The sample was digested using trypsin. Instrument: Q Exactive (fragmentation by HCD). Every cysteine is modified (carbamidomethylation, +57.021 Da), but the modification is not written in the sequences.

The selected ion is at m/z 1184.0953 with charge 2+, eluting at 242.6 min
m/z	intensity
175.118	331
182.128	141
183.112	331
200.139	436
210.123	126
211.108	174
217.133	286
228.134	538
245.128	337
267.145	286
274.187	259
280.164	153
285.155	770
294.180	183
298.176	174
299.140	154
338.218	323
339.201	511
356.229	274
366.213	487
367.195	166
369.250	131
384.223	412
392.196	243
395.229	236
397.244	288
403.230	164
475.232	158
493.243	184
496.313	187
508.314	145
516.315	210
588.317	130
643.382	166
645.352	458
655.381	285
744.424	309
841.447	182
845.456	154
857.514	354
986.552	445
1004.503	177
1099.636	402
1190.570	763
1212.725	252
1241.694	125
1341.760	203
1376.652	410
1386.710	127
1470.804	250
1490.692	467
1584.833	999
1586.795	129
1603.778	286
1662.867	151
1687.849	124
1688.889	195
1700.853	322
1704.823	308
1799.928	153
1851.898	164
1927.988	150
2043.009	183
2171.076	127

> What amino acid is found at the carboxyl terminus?
Residue: lysine (K).

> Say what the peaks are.
mz,ion
1190.570,y10
1490.692,y12
1376.652,y11
1704.823,y14
1603.778,y13
655.381,y5
392.196,internal PFF
395.229,y3
493.243,internal TPFF
294.180,y2
841.447,y7
1004.503,y8
1851.898,y15
508.314,y4

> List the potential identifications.
1. GLTPFFTLNWGEYADFLTFK - 0.90

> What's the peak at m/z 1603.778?
The ion at m/z 1603.778 is y13, corresponding to the last 13 residues (LNWGEYADFLTFK), charge 1+.

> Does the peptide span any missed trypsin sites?
There are none.

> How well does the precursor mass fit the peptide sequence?
From the calculated m/z, 1184.0884, an error of +5.8 ppm follows.

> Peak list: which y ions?
y2, y3, y4, y5, y7, y8, y10, y11, y12, y13, y14 and y15.